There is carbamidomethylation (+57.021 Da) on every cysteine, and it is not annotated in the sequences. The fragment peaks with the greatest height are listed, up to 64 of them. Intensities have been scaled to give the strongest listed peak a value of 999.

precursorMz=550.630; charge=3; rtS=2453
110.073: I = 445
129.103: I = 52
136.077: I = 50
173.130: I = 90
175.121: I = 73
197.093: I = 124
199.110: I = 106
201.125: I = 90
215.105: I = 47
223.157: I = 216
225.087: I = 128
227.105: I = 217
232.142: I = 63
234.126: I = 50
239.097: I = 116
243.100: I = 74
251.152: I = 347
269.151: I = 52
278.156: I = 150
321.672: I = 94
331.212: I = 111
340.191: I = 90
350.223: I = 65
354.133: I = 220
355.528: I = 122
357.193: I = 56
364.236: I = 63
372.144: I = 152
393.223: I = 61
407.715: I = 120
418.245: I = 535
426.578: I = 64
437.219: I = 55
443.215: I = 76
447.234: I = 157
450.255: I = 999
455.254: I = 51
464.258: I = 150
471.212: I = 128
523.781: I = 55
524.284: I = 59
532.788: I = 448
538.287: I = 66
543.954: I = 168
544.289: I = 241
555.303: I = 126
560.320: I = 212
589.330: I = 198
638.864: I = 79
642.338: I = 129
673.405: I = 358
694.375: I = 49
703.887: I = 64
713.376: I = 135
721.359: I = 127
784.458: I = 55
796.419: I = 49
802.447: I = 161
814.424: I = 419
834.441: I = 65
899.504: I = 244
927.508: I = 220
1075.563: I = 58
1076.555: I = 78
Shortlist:
* [+42.0106]-TTEVLHITASHSVGR (prob. 99%)
Modified residues: acetylation on the N-terminus; Formula: C70H116N22O24; Calculated mass: 1648.8533 Da; Intensity explained: 49%; Backbone bonds with an ion: 12 of 14; Source protein: Radial spoke head 14 homolog (RSPH14, Q9UHP6); Protein positions: 87-101; Species: Homo sapiens; Precursor neutral mass: 1648.868 Da
Peak labels:
y1: 175.121
y2: 232.142
y3: 331.212
y4: 418.245
y5: 555.303
y5++: 278.156
y6: 642.338
y6++: 321.672
y7: 713.376
y7++: 357.193
y8: 814.424
y8++: 407.715
y9: 927.508
y9++: 464.258
y10++: 532.788
y11++: 589.330
y12++: 638.864
y5-H2O++: 269.151
y8-H2O: 796.419
y9-H2O++: 455.254
y10-H2O++: 523.781
y13-H2O++: 694.375
b2-H2O: 227.105
internal-LH-CO: 223.157
internal-LH: 251.152
internal-VLH: 350.223
internal-LHI: 364.236
imm(H): 110.073
y10-H2O++ M+1: 524.284

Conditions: The specimen is from Homo sapiens. The digesting enzyme was trypsin. Fragmentation: HCD.